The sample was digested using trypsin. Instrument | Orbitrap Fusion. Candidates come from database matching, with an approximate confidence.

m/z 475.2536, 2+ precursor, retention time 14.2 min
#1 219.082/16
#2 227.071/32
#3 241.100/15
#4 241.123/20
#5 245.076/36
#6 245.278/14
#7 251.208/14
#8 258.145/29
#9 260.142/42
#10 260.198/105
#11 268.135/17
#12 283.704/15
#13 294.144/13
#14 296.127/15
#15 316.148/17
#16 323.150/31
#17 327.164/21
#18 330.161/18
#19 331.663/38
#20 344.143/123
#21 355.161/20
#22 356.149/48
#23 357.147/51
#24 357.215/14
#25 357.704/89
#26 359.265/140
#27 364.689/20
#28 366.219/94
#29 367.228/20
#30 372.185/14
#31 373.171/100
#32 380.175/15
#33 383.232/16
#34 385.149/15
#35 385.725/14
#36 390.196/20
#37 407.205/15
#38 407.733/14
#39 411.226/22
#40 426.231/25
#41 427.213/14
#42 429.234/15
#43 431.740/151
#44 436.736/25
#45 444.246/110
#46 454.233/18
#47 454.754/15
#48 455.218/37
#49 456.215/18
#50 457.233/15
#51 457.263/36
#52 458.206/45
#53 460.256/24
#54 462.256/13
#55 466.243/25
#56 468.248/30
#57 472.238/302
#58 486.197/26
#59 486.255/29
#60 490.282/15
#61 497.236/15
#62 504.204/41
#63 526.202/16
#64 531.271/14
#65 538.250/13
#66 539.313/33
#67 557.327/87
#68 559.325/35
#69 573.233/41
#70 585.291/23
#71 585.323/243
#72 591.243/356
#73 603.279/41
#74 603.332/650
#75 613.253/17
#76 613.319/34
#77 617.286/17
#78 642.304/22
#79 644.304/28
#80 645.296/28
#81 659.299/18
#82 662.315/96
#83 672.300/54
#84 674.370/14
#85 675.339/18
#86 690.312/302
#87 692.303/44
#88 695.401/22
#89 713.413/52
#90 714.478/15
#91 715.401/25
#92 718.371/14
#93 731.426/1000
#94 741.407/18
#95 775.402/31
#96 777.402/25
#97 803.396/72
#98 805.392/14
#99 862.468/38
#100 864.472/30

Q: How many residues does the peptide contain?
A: The peptide is 8 residues long.

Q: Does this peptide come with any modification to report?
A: None.

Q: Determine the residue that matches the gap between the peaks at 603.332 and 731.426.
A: The difference is 128.094, which corresponds to lysine (K), residue mass 128.095.

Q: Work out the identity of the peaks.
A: y2 +LK = 260.198; y3 +V = 359.265; y5 +ED = 603.332; y6 +K = 731.426; y6^2 = 366.219; y7 +M = 862.468; y7^2 = 431.740; b2 +SM = 219.082; b5 +KED = 591.243; b5^2 = 296.127; b6 +V = 690.312; b7 +L = 803.396; y4-17 = 457.263; y5-18 = 585.323; y6-18 = 713.413; y6-18^2 = 357.215; y6-17^2 = 357.704; b4-18 = 458.206; b5-18 = 573.233; b6-18 = 672.300; a6 = 662.315; a7 = 775.402; p-18^2 = 466.243; int(ED) = 245.076; int(KE) = 258.145; int(MK) = 260.142; int(EDV) = 344.143; int(KED-18) = 355.161; int(KED) = 373.171; int(KEDV) = 472.238

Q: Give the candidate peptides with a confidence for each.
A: {"SMKEDVLK": "99%"}